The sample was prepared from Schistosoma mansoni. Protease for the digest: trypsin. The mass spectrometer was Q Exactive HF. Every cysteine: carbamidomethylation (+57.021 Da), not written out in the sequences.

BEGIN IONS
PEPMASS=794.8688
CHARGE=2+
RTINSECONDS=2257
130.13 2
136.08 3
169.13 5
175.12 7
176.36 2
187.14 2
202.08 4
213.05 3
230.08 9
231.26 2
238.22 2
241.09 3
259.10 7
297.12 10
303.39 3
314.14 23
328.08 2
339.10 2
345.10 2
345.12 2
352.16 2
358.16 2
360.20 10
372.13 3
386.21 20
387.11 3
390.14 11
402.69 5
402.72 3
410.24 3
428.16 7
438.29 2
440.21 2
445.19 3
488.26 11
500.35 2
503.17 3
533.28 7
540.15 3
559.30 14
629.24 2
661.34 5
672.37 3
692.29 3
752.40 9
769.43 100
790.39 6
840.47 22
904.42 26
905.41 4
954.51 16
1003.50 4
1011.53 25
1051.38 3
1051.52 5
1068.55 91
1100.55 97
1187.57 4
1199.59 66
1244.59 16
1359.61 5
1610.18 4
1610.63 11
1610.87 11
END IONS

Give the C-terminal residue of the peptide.
The residue is arginine (R).

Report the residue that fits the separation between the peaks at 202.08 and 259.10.
Here the gap is 57.02, a match for glycine (G) with its residue mass of 57.02.

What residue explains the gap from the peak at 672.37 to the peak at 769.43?
The difference is 97.06, which corresponds to proline (P), residue mass 97.05.

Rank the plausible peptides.
SGGGMMGGNAPLAQGQR (prob. 99%)

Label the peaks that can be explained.
  175.12 y1
  360.20 y3
  488.26 y4
  559.30 y5
  672.37 y6
  769.43 y7
  840.47 y8
  954.51 y9
  1011.53 y10
  1068.55 y11
  1199.59 y12
  202.08 b3
  259.10 b4
  390.14 b5
  752.40 y7-NH3
  1051.52 y11-NH3
  241.09 b4-H2O
  372.13 b5-H2O
  503.17 b6-H2O
  314.14 internal-QGQ
  410.24 internal-PLAQ
Probable co-eluting peptide: NDDGSPVNEQFPNR, charge 2, m/z 794.85; its peaks: b2 230.08, b3 345.10, y3 386.21, y4 533.28, y5 661.34, y6 790.39, y7 904.42, y9 1100.55, y10 1187.57, y11 1244.59